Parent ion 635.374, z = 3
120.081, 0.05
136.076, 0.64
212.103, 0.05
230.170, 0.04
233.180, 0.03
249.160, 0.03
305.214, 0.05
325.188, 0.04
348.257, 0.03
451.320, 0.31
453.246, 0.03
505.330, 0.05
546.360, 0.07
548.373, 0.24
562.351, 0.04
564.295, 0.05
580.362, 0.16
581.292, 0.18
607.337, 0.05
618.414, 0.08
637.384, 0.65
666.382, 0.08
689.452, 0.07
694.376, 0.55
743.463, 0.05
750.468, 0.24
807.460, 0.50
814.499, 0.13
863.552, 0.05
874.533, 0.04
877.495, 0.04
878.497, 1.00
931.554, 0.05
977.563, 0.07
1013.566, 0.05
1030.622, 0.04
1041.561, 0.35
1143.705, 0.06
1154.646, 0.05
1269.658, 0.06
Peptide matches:
#1 [+304.2071]-M[+15.9949]ELLAYLLGEK[+304.2071] - firm
Chemical formula: C75[13C]14H148N14[15N]4O24S
Cleavages seen: 9 of 10
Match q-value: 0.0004
Protein match: Glutathione S-transferase kappa 1 (Gstk1, P24473)
Observed mass: 1903.100 Da
Order not fixed by the main ion series: M1-E2
Peaks accounted for:
120.081, 0.05 <?>
136.076, 0.64 <Imm-Y>
212.103, 0.05 <?>
230.170, 0.04 <?>
233.180, 0.03 <?>
249.160, 0.03 <?>
305.214, 0.05 <whole tag>
325.188, 0.04 <?>
348.257, 0.03 <?>
451.320, 0.31 <y1>
453.246, 0.03 <?>
505.330, 0.05 <?>
546.360, 0.07 <?>
548.373, 0.24 <?>
562.351, 0.04 <y2-H2O>
564.295, 0.05 <?>
580.362, 0.16 <y2>
581.292, 0.18 <b2>
607.337, 0.05 <?>
618.414, 0.08 <?>
637.384, 0.65 <y3>
666.382, 0.08 <a3>
689.452, 0.07 <?>
694.376, 0.55 <b3>
743.463, 0.05 <b4-CH4SO>
750.468, 0.24 <y4>
807.460, 0.50 <b4>
814.499, 0.13 <b5-CH4SO>
863.552, 0.05 <y5>
874.533, 0.04 <?>
877.495, 0.04 <?>
878.497, 1.00 <b5>
931.554, 0.05 <?>
977.563, 0.07 <b6-CH4SO>
1013.566, 0.05 <a6>
1030.622, 0.04 <?>
1041.561, 0.35 <b6>
1143.705, 0.06 <?>
1154.646, 0.05 <b7>
1269.658, 0.06 <?>
Likely also present: [+304.2071]-VTIAQGGVLPNIQAVLLPK[+304.2071]/4 at m/z 635.65, with b2 (505.330) | y2 (548.373) | b3 (618.414) | b4 (689.452) | b6 (874.533) | b7 (931.554) | b8 (1030.622) | b9 (1143.705)

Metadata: Species sampled: Rattus norvegicus. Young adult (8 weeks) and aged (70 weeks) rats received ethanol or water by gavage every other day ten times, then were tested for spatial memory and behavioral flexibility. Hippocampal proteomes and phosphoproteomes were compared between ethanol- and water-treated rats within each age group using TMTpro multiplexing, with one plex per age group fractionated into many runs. Sample details: material: hippocampus; time: aged (70 weeks old at start); tmt mix: ethanol gavage and water gavage rats; fraction: 1. For digestion, trypsin was used. Instrument = Q Exactive HF.